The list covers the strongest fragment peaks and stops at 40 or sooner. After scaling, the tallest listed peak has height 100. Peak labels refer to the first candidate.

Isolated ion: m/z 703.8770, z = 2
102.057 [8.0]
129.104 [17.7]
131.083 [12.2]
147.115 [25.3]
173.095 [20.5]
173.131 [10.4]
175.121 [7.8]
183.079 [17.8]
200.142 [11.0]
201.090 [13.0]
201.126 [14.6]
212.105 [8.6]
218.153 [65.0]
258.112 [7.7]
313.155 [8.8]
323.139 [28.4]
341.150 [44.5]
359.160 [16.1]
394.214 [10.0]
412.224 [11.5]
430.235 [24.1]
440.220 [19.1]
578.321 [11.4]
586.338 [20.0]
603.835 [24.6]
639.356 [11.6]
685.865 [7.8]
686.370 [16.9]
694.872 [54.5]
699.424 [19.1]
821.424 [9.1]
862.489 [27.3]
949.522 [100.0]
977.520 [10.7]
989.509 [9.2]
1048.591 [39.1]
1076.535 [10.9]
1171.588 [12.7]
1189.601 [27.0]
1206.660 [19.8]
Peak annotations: 147.12 y1, 218.15 y2, 430.24 y4, 586.34 y5, 699.42 y6, 862.49 y7, 949.52 y8, 1048.59 y9, 1206.66 y11, 603.84 y11^2+, 639.36 y12^2+, 201.09 b2, 258.11 b3, 359.16 b4, 977.52 b9, 1189.60 b11, 129.10 y1-18, 200.14 y2-18, 201.13 y2-17, 412.22 y4-18, 183.08 b2-18, 341.15 b4-18, 440.22 b5-18, 1171.59 b11-18, 102.06 a1, 173.10 a2, 694.87 prec-18^2+
Interpretation: EAGTVSYLRPDAK
Confidence in the match: secure
Modified residues: none; Order not fixed by the main ion series: P10-D11

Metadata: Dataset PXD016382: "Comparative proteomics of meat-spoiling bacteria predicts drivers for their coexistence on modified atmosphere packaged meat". Conditions of this sample: material: bacterial cells; medium: meat simulation medium; time: exponential growth phase. Proteins were digested with trypsin. Which instrument and fragmentation? Q Exactive HF-X and HCD.